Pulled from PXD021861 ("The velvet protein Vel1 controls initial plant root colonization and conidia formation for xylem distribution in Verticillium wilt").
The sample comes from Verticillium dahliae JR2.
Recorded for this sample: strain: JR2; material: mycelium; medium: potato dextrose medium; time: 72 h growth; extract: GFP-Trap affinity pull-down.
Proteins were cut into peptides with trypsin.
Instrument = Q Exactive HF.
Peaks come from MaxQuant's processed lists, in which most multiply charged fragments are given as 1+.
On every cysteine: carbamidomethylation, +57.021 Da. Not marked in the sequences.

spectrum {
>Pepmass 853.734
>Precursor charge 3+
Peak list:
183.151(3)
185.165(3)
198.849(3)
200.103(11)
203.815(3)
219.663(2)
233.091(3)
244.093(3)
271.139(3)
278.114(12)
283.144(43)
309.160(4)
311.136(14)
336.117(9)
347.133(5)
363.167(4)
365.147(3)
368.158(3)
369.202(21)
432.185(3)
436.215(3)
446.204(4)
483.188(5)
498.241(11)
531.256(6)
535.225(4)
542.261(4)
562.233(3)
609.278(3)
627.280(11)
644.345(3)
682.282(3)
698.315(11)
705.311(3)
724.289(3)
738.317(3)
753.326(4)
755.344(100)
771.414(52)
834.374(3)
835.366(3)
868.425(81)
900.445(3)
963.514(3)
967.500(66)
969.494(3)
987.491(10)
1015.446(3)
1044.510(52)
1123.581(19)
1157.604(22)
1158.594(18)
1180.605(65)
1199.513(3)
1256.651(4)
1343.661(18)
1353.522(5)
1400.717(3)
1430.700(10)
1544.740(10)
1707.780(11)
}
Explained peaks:
mz,ion
369.20,y_3 +GHR
498.24,y_4 +E
627.28,y_5 +E
698.32,y_6 +A
755.34,y_7 +G
868.43,y_8 +L
967.50,y_9 +V
1123.58,y_11 +GV
1180.61,y_12 +G
1343.66,y_13 +Y
1430.70,y_14 +S
1544.74,y_15 +N
1707.78,y_16 +Y
311.14,b_2 +FY
368.16,b_3 +G
483.19,b_4 +D
682.28,b_6 +AQ
753.33,b_7 +A
1015.45,b_9 +VY
609.28,y_5-H2O
738.32,y_7-NH3
834.37,b_8-H2O
835.37,b_8-NH3
1199.51,b_11-NH3
283.14,a_2
200.10,internal-AQ
244.09,internal-GDA
271.14,internal-AQA
278.11,internal-YN
336.12,internal-YGD
347.13,internal-YNS-H2O
365.15,internal-YNS
First choice: FYGDAQAVYNSYGGVVLGAEEGHR
Certainty: 99%
Mods: none
Chemical formula: C114H163N31O37
Bonds covered: 18 of 23
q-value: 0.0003
Order taken from the database: F1-Y2, A5-Q6, G14-V15, G22-R24